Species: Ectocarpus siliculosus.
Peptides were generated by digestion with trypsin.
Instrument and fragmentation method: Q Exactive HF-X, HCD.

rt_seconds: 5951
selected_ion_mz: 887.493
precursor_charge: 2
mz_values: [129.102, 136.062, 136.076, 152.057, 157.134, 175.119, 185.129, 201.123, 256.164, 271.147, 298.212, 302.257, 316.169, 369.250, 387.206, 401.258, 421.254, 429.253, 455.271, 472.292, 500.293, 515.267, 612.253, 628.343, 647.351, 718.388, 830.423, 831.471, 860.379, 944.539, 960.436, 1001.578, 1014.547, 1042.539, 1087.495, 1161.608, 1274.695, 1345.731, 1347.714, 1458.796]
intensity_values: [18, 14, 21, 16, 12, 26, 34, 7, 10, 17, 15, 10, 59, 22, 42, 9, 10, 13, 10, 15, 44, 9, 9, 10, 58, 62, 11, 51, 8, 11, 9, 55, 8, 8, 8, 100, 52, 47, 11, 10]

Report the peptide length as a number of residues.
It has 16 residues.

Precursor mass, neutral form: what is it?
Using (m/z − 1.00728) × 2, the mass is 1772.971 Da.

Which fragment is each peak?
175.119 = y1, 421.254 = y3, 647.351 = y5, 718.388 = y6, 831.471 = y7, 1001.578 = y9, 1161.608 = y10, 1274.695 = y11, 1345.731 = y12, 185.129 = b2, 316.169 = b3, 429.253 = b4, 500.293 = b5, 830.423 = b8, 157.134 = a2, 401.258 = a4, 472.292 = a5, 298.212 = int. LAI, 387.206 = int. AMLA

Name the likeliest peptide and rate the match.
IAMLAIC(cam)GLIAPEFVR
Reliability: 99%